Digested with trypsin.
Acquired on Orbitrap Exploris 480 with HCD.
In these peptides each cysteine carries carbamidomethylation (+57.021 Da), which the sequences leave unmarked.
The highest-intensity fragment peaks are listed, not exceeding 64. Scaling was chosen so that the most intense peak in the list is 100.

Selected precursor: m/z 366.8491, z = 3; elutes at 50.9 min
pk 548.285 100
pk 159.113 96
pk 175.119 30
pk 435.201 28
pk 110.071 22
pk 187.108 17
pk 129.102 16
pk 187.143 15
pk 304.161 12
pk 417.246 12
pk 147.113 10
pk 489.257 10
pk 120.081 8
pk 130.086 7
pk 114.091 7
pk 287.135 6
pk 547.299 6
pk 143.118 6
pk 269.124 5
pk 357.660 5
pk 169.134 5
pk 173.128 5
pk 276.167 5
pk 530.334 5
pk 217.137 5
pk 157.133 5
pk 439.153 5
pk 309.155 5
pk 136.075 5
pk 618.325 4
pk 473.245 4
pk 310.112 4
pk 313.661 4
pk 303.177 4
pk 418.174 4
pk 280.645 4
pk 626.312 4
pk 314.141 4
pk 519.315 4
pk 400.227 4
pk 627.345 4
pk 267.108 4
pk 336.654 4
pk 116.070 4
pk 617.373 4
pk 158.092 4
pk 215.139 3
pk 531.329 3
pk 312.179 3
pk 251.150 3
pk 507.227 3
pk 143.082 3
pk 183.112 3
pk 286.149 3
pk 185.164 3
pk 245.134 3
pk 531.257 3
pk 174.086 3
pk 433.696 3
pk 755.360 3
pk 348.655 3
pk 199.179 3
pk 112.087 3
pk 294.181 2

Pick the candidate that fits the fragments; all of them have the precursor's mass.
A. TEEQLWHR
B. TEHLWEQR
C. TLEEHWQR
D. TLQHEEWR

TLEEHWQR (C). Matched b and y ions: 2 for A, 2 for B, 8 for C and 2 for D.

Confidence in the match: very strong
Interpreted peaks:
- H immonium, 110.071
- R-NH3 immonium, 112.087
- y1-NH3, 158.092
- y1, 175.119
- a2, 187.143
- b2, 215.139
- y3^2, 245.134
- y2-NH3, 286.149
- y2, 303.177
- y4^2, 313.661
- y6-H2O^2, 433.696
- y3, 489.257
- y4, 626.312
- y5, 755.360